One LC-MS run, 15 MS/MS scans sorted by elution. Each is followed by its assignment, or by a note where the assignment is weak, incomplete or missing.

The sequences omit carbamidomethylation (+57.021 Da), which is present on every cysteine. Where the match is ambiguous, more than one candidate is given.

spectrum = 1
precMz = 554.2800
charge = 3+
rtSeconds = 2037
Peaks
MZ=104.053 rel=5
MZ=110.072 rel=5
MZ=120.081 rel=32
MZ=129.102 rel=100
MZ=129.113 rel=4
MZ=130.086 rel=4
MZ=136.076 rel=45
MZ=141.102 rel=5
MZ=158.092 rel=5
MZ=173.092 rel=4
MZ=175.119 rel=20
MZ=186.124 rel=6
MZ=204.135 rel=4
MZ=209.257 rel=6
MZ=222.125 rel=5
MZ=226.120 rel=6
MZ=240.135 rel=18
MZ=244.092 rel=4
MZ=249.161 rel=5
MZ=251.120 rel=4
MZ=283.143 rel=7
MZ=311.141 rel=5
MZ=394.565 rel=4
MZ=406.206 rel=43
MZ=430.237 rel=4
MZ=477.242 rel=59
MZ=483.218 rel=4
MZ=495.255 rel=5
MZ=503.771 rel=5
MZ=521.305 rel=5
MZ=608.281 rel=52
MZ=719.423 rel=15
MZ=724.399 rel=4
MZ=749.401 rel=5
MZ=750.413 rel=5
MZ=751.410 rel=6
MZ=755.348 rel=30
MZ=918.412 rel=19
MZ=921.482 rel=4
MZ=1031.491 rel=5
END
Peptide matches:
  EKQDKIYFMAGSSR isolated at M+1 (very strong, 99%)
Modifications: none
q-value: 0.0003
Source protein: Endoplasmin (HSP90B1, P14625)
Precursor neutral mass: 1659.818 Da (M+1 peak)
Peak annotations:
104.053,immonium M
120.081,immonium F
129.113,immonium R
136.076,immonium Y
158.092,y1-NH3
175.119,y1
240.135,b2-H2O
244.092,internal QD
251.120,b4++
283.143,internal YF-CO
311.141,internal YF
406.206,y4
477.242,y5
483.218,b4-H2O
608.281,y6
724.399,b6-H2O
755.348,y7
918.412,y8
1031.491,y9

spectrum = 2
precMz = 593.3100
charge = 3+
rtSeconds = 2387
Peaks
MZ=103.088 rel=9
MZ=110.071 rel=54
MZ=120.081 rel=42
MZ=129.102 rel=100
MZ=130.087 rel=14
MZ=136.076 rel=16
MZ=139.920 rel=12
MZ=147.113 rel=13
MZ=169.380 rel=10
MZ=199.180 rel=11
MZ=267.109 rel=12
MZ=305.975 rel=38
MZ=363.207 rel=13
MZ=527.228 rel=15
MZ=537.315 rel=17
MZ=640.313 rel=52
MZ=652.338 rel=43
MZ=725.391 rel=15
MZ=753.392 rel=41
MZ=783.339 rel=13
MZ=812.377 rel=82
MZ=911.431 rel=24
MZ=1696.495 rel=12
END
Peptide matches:
  LLHEM(ox)ILVCDAYRK isolated at M+1 (very strong, 99%)
Modifications: oxidation on M5
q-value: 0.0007
Source protein: Coatomer subunit beta (COPB1, P53618)
Precursor neutral mass: 1776.908 Da (M+1 peak)
Peak annotations:
110.071,immonium H
129.102,y1-H2O
130.087,y1-NH3
136.076,immonium Y
147.113,y1
199.180,a2
267.109,internal HE
527.228,internal LHEM(ox)
537.315,y4
640.313,b5
652.338,y5
753.392,b6
812.377,y6
911.431,y7

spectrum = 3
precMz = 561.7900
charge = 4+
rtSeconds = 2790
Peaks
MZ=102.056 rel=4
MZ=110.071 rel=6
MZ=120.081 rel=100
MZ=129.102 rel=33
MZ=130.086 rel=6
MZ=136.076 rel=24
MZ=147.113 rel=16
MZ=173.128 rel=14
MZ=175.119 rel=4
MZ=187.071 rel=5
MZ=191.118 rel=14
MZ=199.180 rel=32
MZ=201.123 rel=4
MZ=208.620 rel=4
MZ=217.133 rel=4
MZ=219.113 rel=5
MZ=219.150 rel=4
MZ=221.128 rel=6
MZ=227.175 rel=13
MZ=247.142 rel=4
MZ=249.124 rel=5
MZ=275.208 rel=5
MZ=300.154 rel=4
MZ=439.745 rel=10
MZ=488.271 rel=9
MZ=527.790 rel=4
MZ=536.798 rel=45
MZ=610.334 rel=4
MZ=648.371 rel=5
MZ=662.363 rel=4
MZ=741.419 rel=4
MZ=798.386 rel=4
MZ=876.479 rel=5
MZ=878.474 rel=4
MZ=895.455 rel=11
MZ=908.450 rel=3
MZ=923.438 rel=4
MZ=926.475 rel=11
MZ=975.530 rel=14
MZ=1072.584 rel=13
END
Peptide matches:
  LLADEYTFAFPPHHDTIKK isolated at M+1 (strong, 90%)
Modifications: none
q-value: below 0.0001
Source protein: Sarcosine dehydrogenase, mitochondrial (SARDH, Q9UL12)
Precursor neutral mass: 2243.131 Da (M+1 peak)
Peak annotations:
102.056,immonium E
110.071,immonium H
120.081,immonium F
129.102,y1-H2O
130.086,y1-NH3
136.076,immonium Y
147.113,y1
187.071,internal AD
191.118,internal FA-CO
199.180,a2
219.113,internal FA
221.128,internal TF-CO
227.175,b2
249.124,internal TF
275.208,y2
300.154,internal LAD
439.745,y7++
488.271,y8++
527.790,y9-H2O++
536.798,y9++
610.334,y10++
741.419,y6
878.474,y7
975.530,y8
1072.584,y9

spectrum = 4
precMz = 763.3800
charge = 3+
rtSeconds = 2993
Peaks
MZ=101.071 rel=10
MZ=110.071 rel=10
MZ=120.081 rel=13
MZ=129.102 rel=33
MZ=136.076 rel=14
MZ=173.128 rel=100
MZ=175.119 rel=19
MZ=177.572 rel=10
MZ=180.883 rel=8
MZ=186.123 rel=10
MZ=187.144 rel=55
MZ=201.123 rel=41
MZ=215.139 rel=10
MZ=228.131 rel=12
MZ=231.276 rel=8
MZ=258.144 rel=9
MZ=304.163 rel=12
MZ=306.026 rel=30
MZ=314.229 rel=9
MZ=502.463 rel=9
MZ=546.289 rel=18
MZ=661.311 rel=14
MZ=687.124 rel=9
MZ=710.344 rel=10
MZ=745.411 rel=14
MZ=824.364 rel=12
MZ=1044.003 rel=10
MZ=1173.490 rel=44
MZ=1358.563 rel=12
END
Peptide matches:
  TVTINTEQKVSDFYDIEER isolated at M+1 (strong, 90%)
Modifications: none
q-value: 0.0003
Source protein: Myosin light chain kinase, smooth muscle (MYLK, Q15746)
Precursor neutral mass: 2287.118 Da (M+1 peak)
Peak annotations:
101.071,immonium Q
120.081,immonium F
136.076,immonium Y
173.128,a2
175.119,y1
187.144,internal TI-CO
201.123,b2
215.139,internal TI
304.163,y2
546.289,y4
661.311,y5
824.364,y6
1044.003,y17++
1173.490,y9

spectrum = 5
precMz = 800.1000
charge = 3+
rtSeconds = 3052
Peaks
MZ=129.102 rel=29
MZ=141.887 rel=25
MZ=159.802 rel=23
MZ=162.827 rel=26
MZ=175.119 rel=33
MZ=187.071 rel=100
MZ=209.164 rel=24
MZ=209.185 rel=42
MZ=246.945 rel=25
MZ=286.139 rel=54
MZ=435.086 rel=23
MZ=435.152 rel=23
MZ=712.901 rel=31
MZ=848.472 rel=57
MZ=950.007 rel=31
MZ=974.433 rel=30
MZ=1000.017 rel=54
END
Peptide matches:
  DAVITSN(deam)GTLPDKYKYIQTLR isolated at M+1 (strong, 85%)
  anything else (very weak, 15%)
Modifications: deamidation on N7
Source protein: Alpha-aminoadipic semialdehyde synthase, mitochondrial (AASS, Q9UDR5)
Precursor neutral mass: 2397.278 Da (M+1 peak)
Peak annotations:
175.119,y1
187.071,b2
286.139,b3
712.901,y11++
848.472,y14++
1000.017,y17++

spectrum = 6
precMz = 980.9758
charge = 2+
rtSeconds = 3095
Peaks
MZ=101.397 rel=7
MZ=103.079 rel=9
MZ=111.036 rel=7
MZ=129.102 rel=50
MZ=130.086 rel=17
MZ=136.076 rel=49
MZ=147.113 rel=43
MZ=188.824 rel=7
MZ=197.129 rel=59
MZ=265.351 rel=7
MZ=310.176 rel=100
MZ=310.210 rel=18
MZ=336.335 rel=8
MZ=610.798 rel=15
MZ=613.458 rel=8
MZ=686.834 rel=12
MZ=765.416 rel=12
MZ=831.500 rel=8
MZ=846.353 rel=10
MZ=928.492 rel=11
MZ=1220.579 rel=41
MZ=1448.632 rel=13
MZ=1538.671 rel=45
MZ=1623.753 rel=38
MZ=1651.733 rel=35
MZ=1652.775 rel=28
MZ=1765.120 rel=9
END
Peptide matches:
  (+26)-LGLPSRDYYECTGIYK (moderate, 80%)
  anything else (very weak, 20%)
Precursor neutral mass: 1959.937 Da
Peak annotations:
129.102,y1-H2O
130.086,y1-NH3
136.076,immonium Y
147.113,y1
197.129,b2
310.176,y2
310.210,b3
610.798,b10++
765.416,b7
928.492,b8
1220.579,b10
1538.671,b13
1651.733,y13

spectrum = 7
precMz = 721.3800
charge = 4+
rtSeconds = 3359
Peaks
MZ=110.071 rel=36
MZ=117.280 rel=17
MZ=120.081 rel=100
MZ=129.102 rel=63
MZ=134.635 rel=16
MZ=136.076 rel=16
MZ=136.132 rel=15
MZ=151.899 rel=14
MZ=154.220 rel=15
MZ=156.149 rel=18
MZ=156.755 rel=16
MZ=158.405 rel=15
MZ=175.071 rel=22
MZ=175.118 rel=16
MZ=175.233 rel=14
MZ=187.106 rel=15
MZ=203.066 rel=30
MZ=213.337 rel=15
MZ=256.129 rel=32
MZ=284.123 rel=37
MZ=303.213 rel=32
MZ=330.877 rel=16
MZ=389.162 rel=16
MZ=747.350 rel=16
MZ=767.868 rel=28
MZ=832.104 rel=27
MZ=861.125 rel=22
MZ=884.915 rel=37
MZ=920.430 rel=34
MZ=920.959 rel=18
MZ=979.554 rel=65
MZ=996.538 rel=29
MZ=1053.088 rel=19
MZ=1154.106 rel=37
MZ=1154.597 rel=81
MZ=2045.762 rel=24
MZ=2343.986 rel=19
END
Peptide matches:
  DSVSSVSDISQYRVEHLTTFVLDRK isolated at M+1 (strong, 90%)
Modifications: none
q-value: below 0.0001
Source protein: Epidermal growth factor receptor kinase substrate 8 (EPS8, Q12929)
Precursor neutral mass: 2881.491 Da (M+1 peak)
Peak annotations:
110.071,immonium H
120.081,immonium F
129.102,y1-H2O
136.076,immonium Y
175.071,a2
187.106,internal SV
203.066,b2
284.123,b3-H2O
303.213,y2
389.162,b4
979.554,y8
996.538,y16++
1053.088,y17++
1154.106,y19++

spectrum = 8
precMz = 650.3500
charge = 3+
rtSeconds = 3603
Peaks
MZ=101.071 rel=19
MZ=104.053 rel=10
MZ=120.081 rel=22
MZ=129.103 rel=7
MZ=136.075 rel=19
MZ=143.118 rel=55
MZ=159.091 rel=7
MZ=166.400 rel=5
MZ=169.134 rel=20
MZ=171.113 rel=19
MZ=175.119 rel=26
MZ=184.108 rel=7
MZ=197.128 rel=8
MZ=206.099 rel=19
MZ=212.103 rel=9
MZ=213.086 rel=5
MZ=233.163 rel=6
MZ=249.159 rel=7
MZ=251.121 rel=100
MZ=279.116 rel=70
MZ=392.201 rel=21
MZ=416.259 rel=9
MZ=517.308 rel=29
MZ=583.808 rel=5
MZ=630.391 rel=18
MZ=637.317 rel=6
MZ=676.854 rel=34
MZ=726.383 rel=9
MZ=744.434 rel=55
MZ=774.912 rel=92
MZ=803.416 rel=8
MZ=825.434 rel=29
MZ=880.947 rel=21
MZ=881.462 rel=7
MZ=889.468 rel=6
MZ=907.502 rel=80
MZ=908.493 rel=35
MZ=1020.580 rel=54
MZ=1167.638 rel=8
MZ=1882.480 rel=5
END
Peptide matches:
  GLQTPVWTEYESILRR isolated at M+1 (strong, 90%)
Modifications: none
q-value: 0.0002
Source protein: Fucose mutarotase (FUOM, A2VDF0)
Precursor neutral mass: 1948.028 Da (M+1 peak)
Peak annotations:
101.071,immonium Q
136.075,immonium Y
143.118,a2
159.091,immonium W
171.113,b2
175.119,y1
583.808,y9++
676.854,y10++
726.383,y11++
774.912,y12++
825.434,y13++
880.947,y14-NH3++
889.468,y14++

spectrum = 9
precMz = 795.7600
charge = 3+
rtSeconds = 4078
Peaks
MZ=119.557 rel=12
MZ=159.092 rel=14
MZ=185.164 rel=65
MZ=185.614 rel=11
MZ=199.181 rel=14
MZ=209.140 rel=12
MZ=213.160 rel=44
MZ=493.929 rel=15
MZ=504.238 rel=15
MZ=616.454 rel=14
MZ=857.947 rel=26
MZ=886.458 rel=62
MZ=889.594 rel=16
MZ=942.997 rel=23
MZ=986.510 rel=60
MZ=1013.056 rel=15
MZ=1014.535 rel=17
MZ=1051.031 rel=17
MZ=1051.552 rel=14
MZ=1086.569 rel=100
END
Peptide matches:
  VLAESLGPLRENPFMLLEAER isolated at M+1 (strong, 90%)
Modifications: none
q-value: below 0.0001
Source protein: Taperin (TPRN, Q4KMQ1)
Precursor neutral mass: 2384.258 Da (M+1 peak)
Peak annotations:
185.164,a2
213.160,b2
504.238,y4
857.947,y14++
886.458,y15++
942.997,y16++
986.510,y17++
1051.031,y18++
1086.569,y19++

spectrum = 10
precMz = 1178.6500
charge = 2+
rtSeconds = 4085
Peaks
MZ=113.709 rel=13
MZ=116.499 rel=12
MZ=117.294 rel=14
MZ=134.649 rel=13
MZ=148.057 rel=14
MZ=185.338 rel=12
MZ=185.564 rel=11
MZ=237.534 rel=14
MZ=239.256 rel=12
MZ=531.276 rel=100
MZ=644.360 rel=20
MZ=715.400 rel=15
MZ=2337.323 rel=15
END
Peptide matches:
  TQTISLGQGQGPIAAKMINNAIK isolated at M+2 (weak, 50%)
  TVLGQQILGQLDSSSLALPSEAK isolated at M+1 (very weak, 15%)
  anything else (very weak, 35%)
More than one sequence is compatible with the scan.
Precursor neutral mass: 2355.285 Da (M+2 peak)
Peak annotations for the leading candidate:
531.276,b5
644.360,b6

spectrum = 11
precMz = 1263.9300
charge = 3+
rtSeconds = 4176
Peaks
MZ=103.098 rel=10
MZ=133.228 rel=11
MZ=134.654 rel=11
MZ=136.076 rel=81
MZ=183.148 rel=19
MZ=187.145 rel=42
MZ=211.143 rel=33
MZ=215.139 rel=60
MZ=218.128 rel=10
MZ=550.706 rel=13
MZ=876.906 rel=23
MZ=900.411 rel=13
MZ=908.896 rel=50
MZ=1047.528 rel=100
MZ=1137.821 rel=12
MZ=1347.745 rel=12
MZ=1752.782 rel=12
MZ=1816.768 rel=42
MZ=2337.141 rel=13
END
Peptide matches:
  TLYPLMNVDDLYGTLYVPHDGTM(ox)DPAGTCTTLAR isolated at M+2 (weak, 45%)
  TLYPLMN(deam)VDDLYGTLYVPHDGTM(ox)DPAGTCTTLAR isolated at M+1 (very weak, 5%)
  TLYPLMNVDDLYGTLYVP(ox)HDGTMDPAGTCTTLAR isolated at M+2 (very weak, 5%)
  anything else (weak, 45%)
Precursor neutral mass: 3788.768 Da (M+2 peak)
Peak annotations for the leading candidate:
136.076,immonium Y
183.148,internal PL-CO
187.145,a2
211.143,internal PL
215.139,b2
876.906,y17-CH4SO++
908.896,y17++
1047.528,b9
1816.768,y17

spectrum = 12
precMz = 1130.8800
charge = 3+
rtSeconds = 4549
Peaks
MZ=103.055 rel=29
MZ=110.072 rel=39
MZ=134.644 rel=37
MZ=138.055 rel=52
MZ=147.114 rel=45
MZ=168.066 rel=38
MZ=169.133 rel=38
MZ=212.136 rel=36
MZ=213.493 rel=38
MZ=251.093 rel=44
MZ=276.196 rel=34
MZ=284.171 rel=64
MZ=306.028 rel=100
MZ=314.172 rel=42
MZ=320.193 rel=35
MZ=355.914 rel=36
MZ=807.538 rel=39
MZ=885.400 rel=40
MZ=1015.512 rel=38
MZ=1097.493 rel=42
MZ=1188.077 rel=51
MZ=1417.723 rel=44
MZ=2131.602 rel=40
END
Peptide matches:
  IEAMQM(ox)VPVPSSTFGSFFDGDCYIILAIHK isolated at M+1 (very weak, 35%)
  IEAM(ox)QMVPVPSSTFGSFFDGDCYIILAIHK isolated at M+1 (very weak, 20%)
  IEAMQMVP(ox)VPSSTFGSFFDGDCYIILAIHK isolated at M+1 (very weak, 5%)
  anything else (weak, 40%)
Positional isomers that this scan does not fully resolve.
Precursor neutral mass: 3389.618 Da (M+1 peak)
Peak annotations for the leading candidate:
110.072,immonium H
147.114,y1
284.171,y2
314.172,b3
807.538,y7
1015.512,b9
1188.077,y21++
1417.723,y12

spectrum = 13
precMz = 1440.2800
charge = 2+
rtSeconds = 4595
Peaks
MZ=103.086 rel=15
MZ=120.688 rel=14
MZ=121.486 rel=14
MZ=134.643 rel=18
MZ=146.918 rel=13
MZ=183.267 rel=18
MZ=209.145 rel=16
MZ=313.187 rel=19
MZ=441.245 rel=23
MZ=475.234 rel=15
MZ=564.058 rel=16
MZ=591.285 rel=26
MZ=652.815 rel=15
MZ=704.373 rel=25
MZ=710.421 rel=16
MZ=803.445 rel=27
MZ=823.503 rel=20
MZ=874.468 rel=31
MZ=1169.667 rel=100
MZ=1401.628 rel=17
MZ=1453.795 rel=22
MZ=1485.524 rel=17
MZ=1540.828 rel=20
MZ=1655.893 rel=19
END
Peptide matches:
  ALQQVLGLSEALDSGQVPVVAVLGSGGGTR isolated at M+1 (strong, 90%)
Modifications: none
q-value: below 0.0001
Source protein: Cytosolic phospholipase A2 zeta (PLA2G4F, Q68DD2)
Precursor neutral mass: 2878.545 Da (M+1 peak)
Peak annotations:
313.187,b3
441.245,b4
591.285,y7
704.373,y8
710.421,b7
803.445,y9
823.503,b8
874.468,y10
1169.667,y13
1453.795,y16
1540.828,y17
1655.893,y18

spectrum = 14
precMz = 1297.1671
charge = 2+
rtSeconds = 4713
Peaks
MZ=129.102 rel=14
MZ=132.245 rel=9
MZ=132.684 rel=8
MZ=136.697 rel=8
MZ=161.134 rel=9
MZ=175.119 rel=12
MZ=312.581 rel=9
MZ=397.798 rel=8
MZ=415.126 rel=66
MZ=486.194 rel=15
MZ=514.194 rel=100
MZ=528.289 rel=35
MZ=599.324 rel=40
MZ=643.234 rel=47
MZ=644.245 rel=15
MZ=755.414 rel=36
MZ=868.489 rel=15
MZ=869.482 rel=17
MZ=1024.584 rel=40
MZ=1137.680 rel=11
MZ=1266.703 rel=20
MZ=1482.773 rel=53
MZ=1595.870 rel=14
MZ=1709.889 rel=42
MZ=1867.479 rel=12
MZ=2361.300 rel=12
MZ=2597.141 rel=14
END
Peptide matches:
  GGYDVEIKNITDELGVLGVAGPQAR, carrying a sodium ion in place of a proton (+21.982 Da) at an undetermined site (strong, 90%)
Source protein: Dimethylglycine dehydrogenase, mitochondrial (DMGDH, Q9UI17)
Precursor neutral mass: 2592.320 Da
Peak annotations:
175.119,y1
415.126,b4
486.194,a5
514.194,b5
528.289,y5
599.324,y6
643.234,b6
755.414,y8
868.489,y9
1024.584,y11
1137.680,y12
1266.703,y13
1482.773,y15
1595.870,y16
1709.889,y17

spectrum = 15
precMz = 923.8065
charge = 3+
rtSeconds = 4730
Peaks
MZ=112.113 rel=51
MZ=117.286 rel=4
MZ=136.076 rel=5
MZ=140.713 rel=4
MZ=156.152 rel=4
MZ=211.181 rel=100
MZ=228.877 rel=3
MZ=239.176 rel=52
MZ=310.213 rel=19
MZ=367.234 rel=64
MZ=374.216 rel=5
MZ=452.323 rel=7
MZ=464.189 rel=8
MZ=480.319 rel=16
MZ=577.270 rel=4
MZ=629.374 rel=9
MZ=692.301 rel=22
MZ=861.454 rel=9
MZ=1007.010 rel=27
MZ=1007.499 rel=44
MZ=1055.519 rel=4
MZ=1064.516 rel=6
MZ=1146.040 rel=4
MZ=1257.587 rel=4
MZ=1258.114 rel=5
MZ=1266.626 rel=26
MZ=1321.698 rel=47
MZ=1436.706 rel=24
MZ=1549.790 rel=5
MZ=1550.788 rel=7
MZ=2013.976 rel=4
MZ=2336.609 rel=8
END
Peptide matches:
  (+26)-VLAGLYNPGDGHIDPYSLTMALAAGAR (weak, 40%)
  anything else (weak, 60%)
Precursor neutral mass: 2768.398 Da
Peak annotations:
136.076,immonium Y
211.181,a2
239.176,b2
310.213,b3
367.234,b4
374.216,y4
452.323,a5
464.189,internal PGDGH
480.319,b5
577.270,internal PGDGHI
629.374,y7
861.454,y9
1321.698,y13
1549.790,y15
1550.788,y15 M+1

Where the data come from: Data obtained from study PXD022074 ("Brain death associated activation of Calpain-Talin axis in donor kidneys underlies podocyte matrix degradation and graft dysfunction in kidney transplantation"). The sample was prepared from Homo sapiens. Recorded for this sample: run type: fraction series; material: kidney cortex biopsy, pooled; fraction: gel slice 08. The proteins were cleaved with trypsin. Tandem mass spectra were obtained on Q Exactive HF.